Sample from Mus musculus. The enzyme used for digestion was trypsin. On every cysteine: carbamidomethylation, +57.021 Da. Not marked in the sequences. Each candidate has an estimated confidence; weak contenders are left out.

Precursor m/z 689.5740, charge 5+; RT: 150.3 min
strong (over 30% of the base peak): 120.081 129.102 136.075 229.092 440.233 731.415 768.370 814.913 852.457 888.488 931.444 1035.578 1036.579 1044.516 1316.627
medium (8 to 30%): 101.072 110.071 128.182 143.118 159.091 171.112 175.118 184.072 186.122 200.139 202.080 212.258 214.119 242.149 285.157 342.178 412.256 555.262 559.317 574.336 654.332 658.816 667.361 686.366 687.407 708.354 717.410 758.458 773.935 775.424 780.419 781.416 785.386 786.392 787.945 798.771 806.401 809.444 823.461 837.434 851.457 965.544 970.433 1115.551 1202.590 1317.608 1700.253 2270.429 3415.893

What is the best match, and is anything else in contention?
  [+42.0106]-AAKVFESIGKFGLALAVAGGVVNSALYNVDAGHR (0.99)

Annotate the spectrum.
immonium H = 110.07 | immonium F = 120.08 | immonium Y = 136.08 | int(IG-28) = 143.12 | int(IG) = 171.11 | y1 = 175.12 | int(NS-18) = 184.07 | int(GK) = 186.12 | int(AK) = 200.14 | int(NS) = 202.08 | int(VN) = 214.12 | int(GLA) = 242.15 | int(VAGG) = 285.16 | b4 = 412.26 | y4 = 440.23 | y5 = 555.26 | b5 = 559.32 | y6 = 654.33 | y12(2+) = 658.82 | y13(2+) = 708.35 | b14(2+) = 731.42 | y7 = 768.37 | y15(2+) = 786.39 | b15(2+) = 787.95 | y16-17(2+) = 806.40 | y16(2+) = 814.91 | b16(2+) = 823.46 | b8 = 888.49 | y8 = 931.44 | b20(2+) = 965.54 | y9 = 1044.52 | y10 = 1115.55 | y11 = 1202.59 | y12 = 1316.63

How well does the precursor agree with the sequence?
m/z (calc) = 689.5745; error = -0.7 ppm.